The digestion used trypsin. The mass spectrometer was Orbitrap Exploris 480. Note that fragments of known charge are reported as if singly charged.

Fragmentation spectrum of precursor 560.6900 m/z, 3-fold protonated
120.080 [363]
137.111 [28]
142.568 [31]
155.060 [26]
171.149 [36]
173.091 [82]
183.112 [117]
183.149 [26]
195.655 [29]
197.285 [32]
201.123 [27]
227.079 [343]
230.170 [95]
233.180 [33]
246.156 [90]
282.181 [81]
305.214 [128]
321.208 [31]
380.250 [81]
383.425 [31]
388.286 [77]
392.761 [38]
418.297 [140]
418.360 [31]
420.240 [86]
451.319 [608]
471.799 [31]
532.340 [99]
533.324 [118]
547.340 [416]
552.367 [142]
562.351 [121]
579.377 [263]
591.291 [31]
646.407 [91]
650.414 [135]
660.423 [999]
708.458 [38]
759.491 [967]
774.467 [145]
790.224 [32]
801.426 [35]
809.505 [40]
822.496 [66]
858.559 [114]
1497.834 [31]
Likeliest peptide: [TMTpro]-IEIVVTAAQK[TMTpro]
Confidence in the match: firm
PTMs: a TMTpro tag on the N-terminus and a TMTpro tag on K10
Formula: C64[13C]14H136N14[15N]4O21
Calculated monoisotopic mass: 1679.0479 Da
Bonds covered: 8 of 9
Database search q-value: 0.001
Order not shown by the fragments: T6-A7
Assignments: internal TA (173.091) | internal VT-18 (183.112) | internal VT (201.123) | whole tag (305.214) | b(1) (418.297) | y(1) (451.319) | b(2) (547.340) | y(2)-17 (562.351) | y(2) (579.377) | y(3) (650.414) | b(3) (660.423) | b(4) (759.491) | y(5) (822.496) | b(5) (858.559)